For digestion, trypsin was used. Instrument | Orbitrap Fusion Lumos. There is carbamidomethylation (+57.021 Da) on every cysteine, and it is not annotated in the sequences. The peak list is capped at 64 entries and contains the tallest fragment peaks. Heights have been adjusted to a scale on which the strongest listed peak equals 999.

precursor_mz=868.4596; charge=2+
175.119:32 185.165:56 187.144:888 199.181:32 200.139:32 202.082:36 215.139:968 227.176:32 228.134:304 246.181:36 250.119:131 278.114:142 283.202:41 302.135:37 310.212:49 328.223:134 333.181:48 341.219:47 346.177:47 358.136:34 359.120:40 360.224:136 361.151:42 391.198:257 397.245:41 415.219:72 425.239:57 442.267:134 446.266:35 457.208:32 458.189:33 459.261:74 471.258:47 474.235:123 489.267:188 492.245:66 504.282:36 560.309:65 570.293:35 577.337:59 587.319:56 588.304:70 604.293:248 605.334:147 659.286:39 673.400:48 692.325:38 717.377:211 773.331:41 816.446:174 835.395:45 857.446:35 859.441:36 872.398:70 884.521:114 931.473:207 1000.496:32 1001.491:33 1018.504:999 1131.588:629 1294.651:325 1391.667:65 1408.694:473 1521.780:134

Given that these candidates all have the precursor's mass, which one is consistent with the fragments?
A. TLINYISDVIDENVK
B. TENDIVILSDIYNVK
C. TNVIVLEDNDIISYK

A, which is TLINYISDVIDENVK. Matched b and y ions: 16 for A, 2 for B and 0 for C.

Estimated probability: 0.99
Matched peaks: 187.144 (a2), 199.181 (int. LI-CO), 200.139 (int. IN-CO), 215.139 (b2), 227.176 (int. LI), 228.134 (int. IN), 246.181 (y2), 250.119 (int. NY-CO), 278.114 (int. NY), 302.135 (int. SDV), 310.212 (b3-H2O), 328.223 (b3), 341.219 (int. LIN), 359.120 (int. DEN), 360.224 (y3), 391.198 (int. INY), 415.219 (int. ISDV), 425.239 (b4-NH3), 442.267 (b4), 458.189 (int. DENV), 471.258 (y4-H2O), 489.267 (y4), 504.282 (int. LINY), 577.337 (a5), 587.319 (b5-H2O), 588.304 (b5-NH3), 604.293 (y5), 605.334 (b5), 717.377 (y6), 816.446 (y7), 931.473 (y8), 1000.496 (y9-H2O), 1001.491 (y9-H2O isotope), 1018.504 (y9), 1131.588 (y10), 1294.651 (y11), 1391.667 (y12-NH3), 1408.694 (y12), 1521.780 (y13)